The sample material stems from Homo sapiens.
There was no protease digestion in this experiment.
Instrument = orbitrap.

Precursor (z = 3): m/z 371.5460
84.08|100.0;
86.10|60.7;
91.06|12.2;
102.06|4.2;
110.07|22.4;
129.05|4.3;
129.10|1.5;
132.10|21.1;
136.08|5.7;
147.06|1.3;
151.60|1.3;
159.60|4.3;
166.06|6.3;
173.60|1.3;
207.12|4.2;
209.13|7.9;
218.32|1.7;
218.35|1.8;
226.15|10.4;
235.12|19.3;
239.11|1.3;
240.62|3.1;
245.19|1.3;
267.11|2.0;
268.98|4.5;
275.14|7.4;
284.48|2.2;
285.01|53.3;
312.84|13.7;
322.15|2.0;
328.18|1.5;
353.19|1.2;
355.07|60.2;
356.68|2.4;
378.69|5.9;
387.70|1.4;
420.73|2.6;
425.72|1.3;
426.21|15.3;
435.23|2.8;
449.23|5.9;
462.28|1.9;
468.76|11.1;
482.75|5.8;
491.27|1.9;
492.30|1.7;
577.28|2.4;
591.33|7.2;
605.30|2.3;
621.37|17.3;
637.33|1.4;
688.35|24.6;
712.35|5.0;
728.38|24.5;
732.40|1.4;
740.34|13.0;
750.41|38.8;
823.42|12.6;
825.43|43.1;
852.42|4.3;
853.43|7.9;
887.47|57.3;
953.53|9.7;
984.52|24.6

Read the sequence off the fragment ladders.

The precursor appears at m/z 371.5460 with charge 3+; its neutral mass is 1111.616 Da.

y series, read from the C-terminus, starting from water plus a proton (19.018):
y1 132.10: +113.08 = L/I
y2 245.19: +113.09 = L/I
y? 621.37: +376.18 = an unresolved gap
y? 750.41: +129.04 = E
y? 887.47: +137.06 = H
y? 984.52: +97.05 = P
Step from the last y ion to MH+: 128.10 = K

From these steps alone: KPHE<gap 376.18>LL. Any L could be I.

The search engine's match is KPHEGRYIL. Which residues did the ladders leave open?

376.18: GRY, 376.186 by calculation
The whole peptide comes to 1111.614 Da, against 1111.616 measured.

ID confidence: 0.99
Fragment matches:
84.08  Imm-K-NH3
86.10  Imm-L/I
102.06  Imm-E
110.07  Imm-H
132.10  y1
136.08  Imm-Y
173.60  b3-NH3²⁺
207.12  int PH-CO
209.13  b2-NH3
226.15  b2
235.12  int PH
239.11  int HE-CO
245.19  y2
267.11  int HE
275.14  b5²⁺
353.19  b6²⁺
425.72  b7-H2O²⁺
426.21  b7-NH3²⁺
482.75  b8-NH3²⁺
491.27  b8²⁺
577.28  int PHEGR
621.37  y5
688.35  b6-NH3
732.40  y6-H2O
750.41  y6
887.47  y7
984.52  y8